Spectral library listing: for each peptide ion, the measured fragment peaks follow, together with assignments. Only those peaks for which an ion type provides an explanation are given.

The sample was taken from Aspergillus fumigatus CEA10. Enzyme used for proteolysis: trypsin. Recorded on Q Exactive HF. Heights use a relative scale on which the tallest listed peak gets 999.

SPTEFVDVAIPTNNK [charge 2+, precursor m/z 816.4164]
(120.081, 143) <immonium F>
(129.102, 132) <y1-H2O>
(157.097, 225) <a2>
(185.092, 132) <b2>
(199.107, 147) <PT internal>
(268.129, 195) <b3-H2O>
(286.141, 118) <b3>
(397.170, 168) <b4-H2O>
(415.184, 211) <b4>
(476.249, 140) <y4>
(556.278, 104) <y5-NH3>
(562.251, 133) <b5>
(573.300, 999) <y5>
(757.410, 89) <y7>
Estimated probability: 99%